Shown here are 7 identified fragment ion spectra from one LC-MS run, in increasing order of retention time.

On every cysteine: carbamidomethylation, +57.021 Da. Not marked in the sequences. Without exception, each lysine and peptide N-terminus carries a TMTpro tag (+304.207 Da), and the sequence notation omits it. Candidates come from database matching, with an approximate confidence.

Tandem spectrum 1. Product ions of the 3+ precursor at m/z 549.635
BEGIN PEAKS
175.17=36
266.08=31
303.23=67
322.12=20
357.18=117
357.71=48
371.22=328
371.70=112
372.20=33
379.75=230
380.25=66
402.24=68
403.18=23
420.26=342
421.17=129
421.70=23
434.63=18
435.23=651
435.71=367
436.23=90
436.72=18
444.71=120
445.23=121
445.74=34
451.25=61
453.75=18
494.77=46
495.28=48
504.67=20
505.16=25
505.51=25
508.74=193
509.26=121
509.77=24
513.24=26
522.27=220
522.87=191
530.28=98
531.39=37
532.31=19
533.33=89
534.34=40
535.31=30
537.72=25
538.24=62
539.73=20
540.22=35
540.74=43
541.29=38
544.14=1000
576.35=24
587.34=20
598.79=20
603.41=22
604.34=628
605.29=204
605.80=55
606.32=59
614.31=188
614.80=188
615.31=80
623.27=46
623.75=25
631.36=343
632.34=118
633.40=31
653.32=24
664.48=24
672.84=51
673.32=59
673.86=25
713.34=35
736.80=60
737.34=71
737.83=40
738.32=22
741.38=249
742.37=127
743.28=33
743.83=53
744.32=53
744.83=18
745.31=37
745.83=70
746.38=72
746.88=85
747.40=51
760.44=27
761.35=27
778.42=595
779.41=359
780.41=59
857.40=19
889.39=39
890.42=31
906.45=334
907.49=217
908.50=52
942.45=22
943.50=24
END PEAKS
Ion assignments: 175.17: y1 +R | 303.23: y2 +Q | 402.24: y3 +V | 530.28: y4 +Q | 631.36: y5 +T | 778.42: y6 +F | 906.45: y7 +Q | 522.27: y8++ +H | 420.26: b1 +D | 533.33: b2 +L | 604.34: b3 +A | 741.38: b4 +H | 371.22: b4++ | 435.23: b5++ +Q | 508.74: b6++ +F | 672.84: b9++ +TQV | 444.71: y7-H2O++ | 576.35: a3 | 403.18: y3 isotope | 421.17: b1 isotope | 531.39: y4 isotope | 534.34: b2 isotope | 605.29: b3 isotope | 632.34: y5 isotope | 742.37: b4 isotope | 779.41: y6 isotope | 907.49: y7 isotope
Interpretation: DLAHQFTQVQR
Estimated confidence: near certain
Elemental formula: C66[13C]7H116N20[15N]2O21 | Taxon: Homo sapiens

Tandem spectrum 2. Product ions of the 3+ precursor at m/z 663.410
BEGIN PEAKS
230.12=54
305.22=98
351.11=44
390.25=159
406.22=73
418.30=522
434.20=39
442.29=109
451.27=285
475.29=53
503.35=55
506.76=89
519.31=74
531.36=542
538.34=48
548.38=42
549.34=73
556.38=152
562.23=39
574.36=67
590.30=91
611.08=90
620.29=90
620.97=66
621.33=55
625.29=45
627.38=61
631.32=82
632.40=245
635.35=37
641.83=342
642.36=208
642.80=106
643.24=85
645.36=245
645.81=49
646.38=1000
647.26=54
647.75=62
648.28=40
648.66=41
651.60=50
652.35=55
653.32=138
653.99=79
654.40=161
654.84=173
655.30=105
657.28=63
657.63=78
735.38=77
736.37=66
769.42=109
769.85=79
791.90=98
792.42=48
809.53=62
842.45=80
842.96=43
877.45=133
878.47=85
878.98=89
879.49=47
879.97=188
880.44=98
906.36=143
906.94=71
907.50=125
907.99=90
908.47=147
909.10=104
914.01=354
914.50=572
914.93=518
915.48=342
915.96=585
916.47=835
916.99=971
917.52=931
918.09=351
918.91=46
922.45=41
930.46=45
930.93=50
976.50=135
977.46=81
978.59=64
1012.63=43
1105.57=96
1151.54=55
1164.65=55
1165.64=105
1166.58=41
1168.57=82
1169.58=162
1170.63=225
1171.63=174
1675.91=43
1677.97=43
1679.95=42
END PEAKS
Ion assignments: 451.27: y1 +K | 442.29: y2++ +K | 1012.63: y3 +E | 506.76: y3++ | 556.38: y4++ +V | 620.97: y5++ +E | 735.38: y7++ +TQ | 791.90: y8++ +L | 406.22: b1 +T | 519.31: b2 +L | 620.29: b3 +T | 877.45: b5 +QE | 976.50: b6 +V | 1105.57: b7 +E | 769.42: b8++ +K | 434.20: y1-NH3 | 657.63: precursor-H2O+++ | 878.47: b5 isotope | 977.46: b6 isotope
Interpretation: TLTQEVEKK
Estimated confidence: very likely
Elemental formula: C70[13C]21H157N15[15N]6O26 | Taxon: Homo sapiens

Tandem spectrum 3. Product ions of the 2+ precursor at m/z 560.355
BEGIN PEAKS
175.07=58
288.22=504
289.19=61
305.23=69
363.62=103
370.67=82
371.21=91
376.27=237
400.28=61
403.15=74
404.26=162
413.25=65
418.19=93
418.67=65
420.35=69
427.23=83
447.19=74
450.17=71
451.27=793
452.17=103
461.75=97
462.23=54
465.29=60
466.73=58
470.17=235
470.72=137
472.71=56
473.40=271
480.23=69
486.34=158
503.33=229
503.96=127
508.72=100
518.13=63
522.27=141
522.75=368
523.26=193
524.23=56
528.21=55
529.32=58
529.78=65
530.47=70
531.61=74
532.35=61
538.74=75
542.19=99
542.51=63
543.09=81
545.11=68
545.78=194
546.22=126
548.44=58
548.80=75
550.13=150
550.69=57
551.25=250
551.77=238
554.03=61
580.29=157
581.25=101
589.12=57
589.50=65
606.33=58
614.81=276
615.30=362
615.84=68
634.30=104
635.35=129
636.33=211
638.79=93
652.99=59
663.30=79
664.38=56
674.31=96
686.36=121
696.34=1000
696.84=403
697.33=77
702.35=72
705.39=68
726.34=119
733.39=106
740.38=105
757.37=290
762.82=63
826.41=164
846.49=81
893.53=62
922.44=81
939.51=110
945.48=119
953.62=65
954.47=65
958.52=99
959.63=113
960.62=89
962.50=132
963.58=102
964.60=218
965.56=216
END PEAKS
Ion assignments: 175.07: y1 +R | 486.34: y4 +VIV | 615.30: y5 +E | 702.35: y6 +S | 418.19: b1 +I | 634.30: b3 +SE | 733.39: b4 +V | 846.49: b5 +I | 945.48: b6 +V | 606.33: a3 | 551.25: precursor-H2O++
Interpretation: ISEVIVR
Estimated confidence: very likely
Elemental formula: C44[13C]7H91N11[15N]2O14 | Taxon: Homo sapiens

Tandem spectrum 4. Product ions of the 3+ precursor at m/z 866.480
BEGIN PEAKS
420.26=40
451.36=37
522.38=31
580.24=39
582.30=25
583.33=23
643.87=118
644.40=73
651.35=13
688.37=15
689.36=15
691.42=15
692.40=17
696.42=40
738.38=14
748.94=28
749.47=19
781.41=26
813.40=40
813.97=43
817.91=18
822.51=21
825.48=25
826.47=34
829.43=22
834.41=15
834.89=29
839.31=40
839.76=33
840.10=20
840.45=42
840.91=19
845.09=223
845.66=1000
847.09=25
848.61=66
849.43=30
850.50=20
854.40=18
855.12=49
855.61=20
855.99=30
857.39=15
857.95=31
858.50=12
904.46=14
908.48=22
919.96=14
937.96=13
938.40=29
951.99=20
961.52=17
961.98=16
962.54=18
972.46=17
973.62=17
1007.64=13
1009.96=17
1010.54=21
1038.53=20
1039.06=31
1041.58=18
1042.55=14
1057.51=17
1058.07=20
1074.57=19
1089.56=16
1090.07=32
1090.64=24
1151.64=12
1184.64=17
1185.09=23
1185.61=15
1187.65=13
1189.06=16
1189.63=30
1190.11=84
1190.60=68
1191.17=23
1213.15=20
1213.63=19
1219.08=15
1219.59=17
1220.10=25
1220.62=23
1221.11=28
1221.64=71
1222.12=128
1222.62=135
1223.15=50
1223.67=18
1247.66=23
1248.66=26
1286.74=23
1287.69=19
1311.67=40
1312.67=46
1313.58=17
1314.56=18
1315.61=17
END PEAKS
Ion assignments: 451.36: y1 +K | 522.38: y2 +A | 825.48: y5 +SSE | 1311.67: y9 | 420.26: b1 +D | 696.42: b3 +YI | 1286.74: b6 +SAK | 643.87: b6++ | 748.94: b8++ +PL | 1038.53: b13++ | 1287.69: b6 isotope
Interpretation: DYISAKPLEM(ox)SSEAK
Estimated confidence: very likely
Elemental formula: C96[13C]21H192N20[15N]6O36S | Taxon: Homo sapiens

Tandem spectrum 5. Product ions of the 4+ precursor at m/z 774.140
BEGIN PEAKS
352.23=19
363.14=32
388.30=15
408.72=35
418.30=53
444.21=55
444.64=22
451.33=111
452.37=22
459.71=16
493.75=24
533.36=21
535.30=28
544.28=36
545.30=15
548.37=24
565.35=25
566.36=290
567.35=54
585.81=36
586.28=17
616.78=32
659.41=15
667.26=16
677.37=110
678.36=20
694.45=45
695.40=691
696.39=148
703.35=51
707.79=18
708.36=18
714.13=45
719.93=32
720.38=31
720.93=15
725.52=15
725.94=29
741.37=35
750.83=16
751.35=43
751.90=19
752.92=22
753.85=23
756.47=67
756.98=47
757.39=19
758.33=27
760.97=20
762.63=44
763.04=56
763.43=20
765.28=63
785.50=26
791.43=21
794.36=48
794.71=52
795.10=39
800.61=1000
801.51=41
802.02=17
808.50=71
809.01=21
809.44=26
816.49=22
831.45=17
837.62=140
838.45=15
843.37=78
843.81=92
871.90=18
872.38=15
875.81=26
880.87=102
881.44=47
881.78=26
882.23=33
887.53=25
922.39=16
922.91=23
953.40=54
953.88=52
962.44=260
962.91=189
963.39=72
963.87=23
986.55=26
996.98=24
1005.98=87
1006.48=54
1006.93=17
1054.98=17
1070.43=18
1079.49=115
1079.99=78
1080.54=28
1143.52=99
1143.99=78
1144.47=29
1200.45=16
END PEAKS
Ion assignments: 451.33: y1 +K | 566.36: y2 +D | 695.40: y3 +E | 808.50: y4 +I | 533.36: b2 +NN | 816.49: b5 +VAI | 887.53: b6 +A | 986.55: b7 +V | 837.62: b13++ | 880.87: b14++ +S | 962.44: b15++ +Y | 1005.98: b16++ +S | 1079.49: b17++ +M(ox) | 1143.52: b18++ +Q | 548.37: y2-H2O | 677.37: y3-H2O | 452.37: y1 isotope | 567.35: y2 isotope | 696.39: y3 isotope
Interpretation: NNVAIAVTYNHDGSYSM(ox)QIEDK
Estimated confidence: near certain
Elemental formula: C121[13C]14H211N31[15N]4O45S | Taxon: Homo sapiens

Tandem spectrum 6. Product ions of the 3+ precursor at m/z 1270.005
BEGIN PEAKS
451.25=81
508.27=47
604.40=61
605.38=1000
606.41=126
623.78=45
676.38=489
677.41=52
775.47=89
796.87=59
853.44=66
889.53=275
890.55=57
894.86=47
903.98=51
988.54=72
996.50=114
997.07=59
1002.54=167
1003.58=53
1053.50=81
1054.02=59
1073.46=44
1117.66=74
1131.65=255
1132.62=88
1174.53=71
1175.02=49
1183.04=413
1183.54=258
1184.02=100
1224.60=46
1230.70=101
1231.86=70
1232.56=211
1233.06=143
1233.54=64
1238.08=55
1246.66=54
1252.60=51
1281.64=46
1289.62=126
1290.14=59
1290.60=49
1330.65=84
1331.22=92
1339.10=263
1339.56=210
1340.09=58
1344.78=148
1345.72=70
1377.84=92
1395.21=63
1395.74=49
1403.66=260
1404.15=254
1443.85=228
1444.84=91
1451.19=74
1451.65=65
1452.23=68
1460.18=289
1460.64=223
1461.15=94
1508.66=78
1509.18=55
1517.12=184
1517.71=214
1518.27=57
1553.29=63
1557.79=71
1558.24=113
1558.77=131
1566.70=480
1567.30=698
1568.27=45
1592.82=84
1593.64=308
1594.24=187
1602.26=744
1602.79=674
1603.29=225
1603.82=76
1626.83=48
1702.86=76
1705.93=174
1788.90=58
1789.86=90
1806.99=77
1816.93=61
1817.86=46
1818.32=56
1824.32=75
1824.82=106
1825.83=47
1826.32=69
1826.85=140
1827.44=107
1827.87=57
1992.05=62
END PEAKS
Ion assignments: 451.25: y1 +K | 508.27: y2 +G | 605.38: y3 +P | 676.38: y4 +A | 775.47: y5 +V | 889.53: y6 +N | 1002.54: y7 +I | 1131.65: y8 +E | 1230.70: y9 +V | 1344.78: y10 +N | 1443.85: y11 +V | 1558.77: y12 +D | 1702.86: y14 +SG | 1816.93: y15 +N | 1281.64: y22++ | 1626.83: y25++ +KEE | 988.54: b3 +NHK | 1117.66: b4 +E | 1246.66: b5 +E | 1377.84: b6 +M | 1592.82: b8 +SQ | 796.87: b8++ | 1705.93: b9 +L | 853.44: b9++ | 1806.99: b10 +T | 903.98: b10++ | 1992.05: b12 +GQ | 996.50: b12++ | 1053.50: b13++ +N | 1183.04: b16++ +SGD | 1232.56: b17++ +V | 1289.62: b18++ +N | 1339.10: b19++ +V | 1403.66: b20++ +E | 1460.18: b21++ +I | 1517.71: b22++ +N | 1566.70: b23++ +V | 1602.26: b24++ +A | 1788.90: b10-H2O | 1789.86: b10-NH3 | 1451.19: b21-H2O++ | 1557.79: b23-H2O++ | 1330.65: b19-NH3++ or b19-H2O++ | 1593.64: b24-H2O++ or b24-NH3++ | 606.41: y3 isotope | 677.41: y4 isotope | 890.55: y6 isotope | 1003.58: y7 isotope | 1132.62: y8 isotope | 1231.86: y9 isotope | 1345.72: y10 isotope | 1444.84: y11 isotope | 1817.86: y15 isotope
Interpretation: NHKEEMSQLTGQNSGDVNVEINVAPGK
Estimated confidence: near certain
Elemental formula: C143[13C]21H270N40[15N]6O54S | Taxon: Homo sapiens

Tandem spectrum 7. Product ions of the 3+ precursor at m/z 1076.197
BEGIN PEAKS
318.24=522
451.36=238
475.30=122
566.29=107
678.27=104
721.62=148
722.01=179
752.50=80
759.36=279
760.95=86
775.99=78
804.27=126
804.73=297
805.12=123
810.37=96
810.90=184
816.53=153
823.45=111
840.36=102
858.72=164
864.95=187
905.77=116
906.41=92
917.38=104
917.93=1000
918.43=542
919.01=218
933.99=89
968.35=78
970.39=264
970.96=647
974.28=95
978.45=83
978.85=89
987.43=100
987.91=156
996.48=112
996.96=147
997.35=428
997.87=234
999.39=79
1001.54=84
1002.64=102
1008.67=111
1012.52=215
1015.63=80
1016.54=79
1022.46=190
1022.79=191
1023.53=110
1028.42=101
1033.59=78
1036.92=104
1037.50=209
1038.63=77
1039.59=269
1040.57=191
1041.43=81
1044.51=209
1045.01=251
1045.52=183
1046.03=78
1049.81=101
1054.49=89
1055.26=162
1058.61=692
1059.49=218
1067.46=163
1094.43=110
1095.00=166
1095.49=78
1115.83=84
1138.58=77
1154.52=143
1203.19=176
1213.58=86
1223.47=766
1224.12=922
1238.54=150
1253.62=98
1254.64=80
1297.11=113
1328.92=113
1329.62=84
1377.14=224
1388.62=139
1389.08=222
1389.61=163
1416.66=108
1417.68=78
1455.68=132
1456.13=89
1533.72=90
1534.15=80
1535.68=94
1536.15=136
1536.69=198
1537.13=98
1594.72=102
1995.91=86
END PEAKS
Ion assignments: 451.36: y1 +K | 566.29: y2 +D | 752.50: y4 +SV | 823.45: y5 +A | 1039.59: y7 +SE | 1154.52: y8 +D | 1253.62: y9 +V | 1416.66: y10 +Y | 918.43: y22+++ | 475.30: b2 +GI | 996.48: b7 | 840.36: b13++ | 906.41: b14++ +M | 987.91: b15++ +Y | 1037.50: b16++ +V | 1095.00: b17++ +D | 759.36: b18+++ +S | 1238.54: b20++ +EA | 1389.08: b23++ +SVD | 1022.46: y7-NH3 | 970.96: y14-H2O++ or y14-NH3++ | 978.45: b7-H2O or b15-H2O++ | 1040.57: y7 isotope | 1254.64: y9 isotope | 1417.68: y10 isotope
Interpretation: GIPVMGHSEGICHMYVDSEASVDK
Estimated confidence: very likely
Elemental formula: C126[13C]14H222N32[15N]4O44S3 | Taxon: Homo sapiens

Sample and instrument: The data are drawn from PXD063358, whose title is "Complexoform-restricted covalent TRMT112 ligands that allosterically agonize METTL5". This one is from Homo sapiens. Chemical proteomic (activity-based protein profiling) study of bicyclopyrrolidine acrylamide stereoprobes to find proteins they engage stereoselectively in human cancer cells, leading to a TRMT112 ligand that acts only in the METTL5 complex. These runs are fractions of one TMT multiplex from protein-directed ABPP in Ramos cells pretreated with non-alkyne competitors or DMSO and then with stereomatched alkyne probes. Sample conditions: strain: Ramos; material: cells; extract: streptavidin enrichment of probe-labelled proteins (protein-directed ABPP); method: TMT multiplex, MS3, Orbitrap; multiplexed conditions: DMSO or competitors FWG-1A, FWG-1B, FWG-2A, FWG-2B (50 µM, 3 h) followed by alkyne probes FWG-3A, FWG-3B, FWG-4A, FWG-4B (10 µM, 1 h); fraction: 07. The sample was digested using trypsin. Frag. method: CID. The fragment scans are low resolution (about ±0.5 m/z).